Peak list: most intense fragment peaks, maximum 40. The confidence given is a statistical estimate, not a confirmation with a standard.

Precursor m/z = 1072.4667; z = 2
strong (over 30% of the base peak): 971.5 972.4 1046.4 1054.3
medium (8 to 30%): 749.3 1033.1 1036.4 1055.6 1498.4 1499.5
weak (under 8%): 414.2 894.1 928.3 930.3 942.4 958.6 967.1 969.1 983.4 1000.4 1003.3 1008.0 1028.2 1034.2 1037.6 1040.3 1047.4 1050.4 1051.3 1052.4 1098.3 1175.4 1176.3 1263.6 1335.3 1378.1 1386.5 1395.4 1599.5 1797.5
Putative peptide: AMPSC(cam)VYC(cam)EPTVTALC(cam)ER - 90%
Calculated mass: 2142.9207 Da
Error: -0.8 ppm
Share of listed intensity explained: 43%
Backbone bonds with an ion: 5 of 17
Precursor neutral mass: 2142.919 Da
Order taken from the database: A1-M2, P3-V6, Y7-C8, P10-V12, T13-R18
Matched peaks:
y6+	749.3
b8+	969.1
y16++	971.5
y9+	1046.4
y9+ isotope	1047.4
b9+	1098.3
y10+	1175.4
y10+ isotope	1176.3
b12+	1395.4
y12+	1498.4

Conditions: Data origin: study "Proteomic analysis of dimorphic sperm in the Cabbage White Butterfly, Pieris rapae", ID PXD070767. The sample analysed here came from Pieris rapae rapae. The digest was prepared with trypsin. Spectra were acquired by CID fragmentation; the instrument was Orbitrap Fusion Lumos. Fragments were measured at unit resolution, so match them within 0.5 m/z.